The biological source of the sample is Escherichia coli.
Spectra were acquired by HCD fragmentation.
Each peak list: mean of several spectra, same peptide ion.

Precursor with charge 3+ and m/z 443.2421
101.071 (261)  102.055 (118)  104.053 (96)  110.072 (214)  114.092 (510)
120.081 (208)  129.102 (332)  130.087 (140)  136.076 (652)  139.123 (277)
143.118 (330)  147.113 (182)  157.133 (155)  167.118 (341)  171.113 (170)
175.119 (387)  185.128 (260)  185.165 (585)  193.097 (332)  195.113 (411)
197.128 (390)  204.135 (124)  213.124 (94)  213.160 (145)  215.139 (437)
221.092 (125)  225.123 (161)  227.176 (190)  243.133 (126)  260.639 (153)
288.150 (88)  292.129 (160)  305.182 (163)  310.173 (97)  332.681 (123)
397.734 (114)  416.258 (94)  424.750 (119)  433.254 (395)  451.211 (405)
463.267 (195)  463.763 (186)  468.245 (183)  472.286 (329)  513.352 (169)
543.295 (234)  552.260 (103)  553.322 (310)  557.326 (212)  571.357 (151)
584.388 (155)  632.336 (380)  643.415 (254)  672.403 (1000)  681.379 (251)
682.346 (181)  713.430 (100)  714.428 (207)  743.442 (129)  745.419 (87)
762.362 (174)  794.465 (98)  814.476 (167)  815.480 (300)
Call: ELGYALQHQLR [0.99]
Mods: none | Matched intensity: 27% | Bond coverage: 7 of 10 | Order not shown by the fragments: E1-L2, G3-Y4, Q9-L10
Annotated peaks: 101.07 imm Q; 102.06 a(1); 110.07 imm H; 136.08 imm Y; 175.12 y(1); 215.14 a(2); 225.12 b(2)-18; 243.13 b(2); 292.13 internal-GYA; 332.68 y(5)-17^2; 397.73 y(6)^2; 416.26 y(3); 433.25 y(7)^2; 543.30 y(9)^2; 553.32 y(4); 681.38 y(5); 794.47 y(6)